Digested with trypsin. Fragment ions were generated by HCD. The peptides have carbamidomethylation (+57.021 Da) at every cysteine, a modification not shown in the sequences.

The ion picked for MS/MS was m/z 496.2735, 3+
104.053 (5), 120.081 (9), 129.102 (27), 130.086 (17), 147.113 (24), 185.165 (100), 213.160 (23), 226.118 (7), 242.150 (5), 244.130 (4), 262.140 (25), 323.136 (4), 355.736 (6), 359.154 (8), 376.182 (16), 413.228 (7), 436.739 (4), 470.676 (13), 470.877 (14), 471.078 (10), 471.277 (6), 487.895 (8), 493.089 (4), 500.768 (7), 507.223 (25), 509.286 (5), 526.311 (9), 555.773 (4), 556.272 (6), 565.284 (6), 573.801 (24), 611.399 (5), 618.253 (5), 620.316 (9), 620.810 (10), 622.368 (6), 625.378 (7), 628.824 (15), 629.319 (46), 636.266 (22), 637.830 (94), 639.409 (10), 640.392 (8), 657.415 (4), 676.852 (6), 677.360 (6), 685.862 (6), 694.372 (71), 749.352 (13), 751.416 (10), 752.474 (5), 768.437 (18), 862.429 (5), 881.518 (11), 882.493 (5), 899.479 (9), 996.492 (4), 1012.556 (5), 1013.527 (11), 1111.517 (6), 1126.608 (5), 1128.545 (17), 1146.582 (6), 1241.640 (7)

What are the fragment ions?
147.113 (y1), 262.140 (y2), 376.182 (y3), 507.223 (y4), 636.266 (y5), 749.352 (y6), 862.429 (y7), 573.801 (y9^2), 637.830 (y10^2), 694.372 (y11^2), 213.160 (b2), 625.378 (b5), 129.102 (y1-H2O), 130.086 (y1-NH3), 244.130 (y2-H2O), 359.154 (y3-NH3), 618.253 (y5-H2O), 500.768 (y8-H2O^2), 565.284 (y9-NH3^2), 628.824 (y10-H2O^2), 629.319 (y10-NH3^2), 685.862 (y11-NH3^2), 185.165 (a2), 242.150 (LQ internal), 413.228 (QQR internal), 526.311 (LQQR internal), 104.053 (immonium M)

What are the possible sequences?
VLQQRILEMNDK (almost certain)

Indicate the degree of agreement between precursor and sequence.
Computed m/z 496.2731, giving +0.9 ppm error.

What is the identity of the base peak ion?
Ion: a2. m/z: 185.165. Corresponds to the first 2 residues (VL), charge 1+, minus CO.

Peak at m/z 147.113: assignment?
The peak at m/z 147.113 is y1: the last residue (K), charge 1+.

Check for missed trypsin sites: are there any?
Missed after R5; count 1.